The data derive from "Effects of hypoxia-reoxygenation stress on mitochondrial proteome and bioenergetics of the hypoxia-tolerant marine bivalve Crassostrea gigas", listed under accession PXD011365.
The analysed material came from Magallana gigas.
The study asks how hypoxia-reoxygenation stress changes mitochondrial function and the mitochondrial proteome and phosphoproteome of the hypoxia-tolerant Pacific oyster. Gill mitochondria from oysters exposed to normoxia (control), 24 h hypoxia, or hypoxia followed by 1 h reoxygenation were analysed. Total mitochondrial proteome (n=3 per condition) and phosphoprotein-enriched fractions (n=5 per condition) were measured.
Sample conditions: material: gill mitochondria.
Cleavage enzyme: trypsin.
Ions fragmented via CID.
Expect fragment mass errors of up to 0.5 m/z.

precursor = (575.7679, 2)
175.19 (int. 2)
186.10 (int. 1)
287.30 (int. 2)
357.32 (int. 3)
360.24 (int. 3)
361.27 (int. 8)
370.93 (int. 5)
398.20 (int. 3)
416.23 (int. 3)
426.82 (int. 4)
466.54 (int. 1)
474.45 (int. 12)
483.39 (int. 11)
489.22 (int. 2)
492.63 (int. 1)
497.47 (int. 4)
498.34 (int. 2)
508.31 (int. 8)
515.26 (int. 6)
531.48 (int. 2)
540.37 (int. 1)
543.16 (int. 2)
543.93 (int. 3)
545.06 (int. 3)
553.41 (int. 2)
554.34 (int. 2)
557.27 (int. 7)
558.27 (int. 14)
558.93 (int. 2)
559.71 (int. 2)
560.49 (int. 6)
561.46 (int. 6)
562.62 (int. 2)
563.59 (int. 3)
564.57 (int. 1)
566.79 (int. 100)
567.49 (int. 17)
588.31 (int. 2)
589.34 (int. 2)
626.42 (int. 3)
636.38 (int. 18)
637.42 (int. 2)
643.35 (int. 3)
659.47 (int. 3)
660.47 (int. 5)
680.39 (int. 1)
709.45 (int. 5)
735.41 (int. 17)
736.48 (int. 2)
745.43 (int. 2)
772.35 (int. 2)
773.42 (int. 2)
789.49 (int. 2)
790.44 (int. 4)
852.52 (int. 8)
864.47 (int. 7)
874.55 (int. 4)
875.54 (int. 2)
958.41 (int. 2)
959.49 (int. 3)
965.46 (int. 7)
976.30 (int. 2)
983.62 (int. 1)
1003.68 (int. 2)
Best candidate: ANTEVQM(+15.99)WR - 99%
Monoisotopic mass: 1149.5237 Da
Explained intensity: 60%
Backbone bonds with an ion: 7 of 8
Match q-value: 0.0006
Taxon: Magallana gigas
Neutral mass: 1149.521 Da
Peak identities: 175.19 = y1+ | 361.27 = y2+ | 398.20 = b4-H2O+ | 416.23 = b4+ | 474.45 = y7-H2O++ | 483.39 = y7++ | 508.31 = y3+ | 515.26 = b5+ | 566.79 = parent-H2O++ | 626.42 = b6-NH3+ | 636.38 = y4+ | 637.42 = y4+ iso1 | 643.35 = b6+ | 735.41 = y5+ | 736.48 = y5+ iso1 | 772.35 = b7-H2O+ | 790.44 = b7+ | 864.47 = y6+ | 959.49 = b8-NH3+ | 965.46 = y7+